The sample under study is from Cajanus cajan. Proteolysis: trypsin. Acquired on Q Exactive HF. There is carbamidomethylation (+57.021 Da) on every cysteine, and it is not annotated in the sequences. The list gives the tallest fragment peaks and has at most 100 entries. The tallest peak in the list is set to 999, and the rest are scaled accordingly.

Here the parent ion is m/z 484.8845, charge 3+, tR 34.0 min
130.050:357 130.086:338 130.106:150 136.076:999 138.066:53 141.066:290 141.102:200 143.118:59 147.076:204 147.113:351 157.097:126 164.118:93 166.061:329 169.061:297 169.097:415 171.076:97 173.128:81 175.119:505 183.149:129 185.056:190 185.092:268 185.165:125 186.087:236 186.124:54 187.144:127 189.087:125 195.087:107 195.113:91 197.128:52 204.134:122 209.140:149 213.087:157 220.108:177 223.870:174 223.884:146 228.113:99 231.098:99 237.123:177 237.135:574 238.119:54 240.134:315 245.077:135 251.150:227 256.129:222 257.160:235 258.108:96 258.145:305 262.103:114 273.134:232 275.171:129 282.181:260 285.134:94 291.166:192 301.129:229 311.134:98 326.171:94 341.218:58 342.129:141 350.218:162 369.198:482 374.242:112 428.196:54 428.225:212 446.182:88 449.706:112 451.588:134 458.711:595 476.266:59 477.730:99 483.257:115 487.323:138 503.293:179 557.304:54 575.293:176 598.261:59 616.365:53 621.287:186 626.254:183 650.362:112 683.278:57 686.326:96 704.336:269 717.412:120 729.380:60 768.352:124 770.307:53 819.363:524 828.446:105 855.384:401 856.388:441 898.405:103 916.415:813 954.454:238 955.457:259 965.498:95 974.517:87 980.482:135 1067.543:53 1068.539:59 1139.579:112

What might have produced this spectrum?
* ANSTYPDEFHGSK | 98%

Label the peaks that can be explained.
ion	m/z
y1	147.113
y3	291.166
y4	428.225
y5	575.293
y6	704.336
y7	819.363
y8	916.415
y8++	458.711
b2	186.087
y1-NH3	130.086
y6-H2O	686.326
y8-H2O	898.405
y8-H2O++	449.706
b2-NH3	169.061
internal-PDE	342.129
internal-PDEFH	626.254
internal-PDEFHG	683.278
immonium Y	136.076
Probably mixed in: VHLKEQTELVQK [z=3] - b2 237.135, y2 275.171, b3 350.218, y3 374.242, y4 487.323, y5 616.365, y6 717.412, b8 965.498, y8 974.517